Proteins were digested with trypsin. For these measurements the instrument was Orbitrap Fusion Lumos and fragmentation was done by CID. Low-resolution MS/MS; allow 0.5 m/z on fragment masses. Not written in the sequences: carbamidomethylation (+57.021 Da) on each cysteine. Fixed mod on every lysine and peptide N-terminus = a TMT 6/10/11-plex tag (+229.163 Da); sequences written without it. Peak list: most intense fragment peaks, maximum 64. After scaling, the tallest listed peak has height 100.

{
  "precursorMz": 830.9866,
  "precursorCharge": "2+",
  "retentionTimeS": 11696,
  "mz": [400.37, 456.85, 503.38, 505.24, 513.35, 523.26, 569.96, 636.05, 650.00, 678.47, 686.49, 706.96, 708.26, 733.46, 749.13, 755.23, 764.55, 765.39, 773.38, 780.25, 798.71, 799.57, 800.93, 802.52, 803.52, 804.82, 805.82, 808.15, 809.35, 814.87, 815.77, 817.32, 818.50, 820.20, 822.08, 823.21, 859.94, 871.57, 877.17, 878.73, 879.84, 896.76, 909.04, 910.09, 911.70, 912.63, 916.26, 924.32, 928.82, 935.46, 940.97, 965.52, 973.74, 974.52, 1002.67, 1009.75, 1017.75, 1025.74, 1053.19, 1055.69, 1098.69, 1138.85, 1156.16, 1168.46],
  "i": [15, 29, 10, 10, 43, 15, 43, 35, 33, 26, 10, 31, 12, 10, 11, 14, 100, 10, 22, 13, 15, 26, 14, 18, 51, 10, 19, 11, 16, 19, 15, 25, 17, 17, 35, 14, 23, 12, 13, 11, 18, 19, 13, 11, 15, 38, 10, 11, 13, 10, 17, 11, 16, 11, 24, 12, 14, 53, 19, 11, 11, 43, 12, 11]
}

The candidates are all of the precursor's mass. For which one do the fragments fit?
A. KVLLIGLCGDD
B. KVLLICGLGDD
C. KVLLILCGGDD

Choice C (KVLLILCGGDD).

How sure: 0.99
Peak assignments: 513.35 is b5++; 523.26 is y5; 569.96 is b6++; 636.05 is y6; 650.00 is b7++; 686.49 is b2; 706.96 is b9++; 764.55 is b10++; 799.57 is b3; 822.08 is p-H2O++; 912.63 is b4; 1025.74 is b5; 1138.85 is b6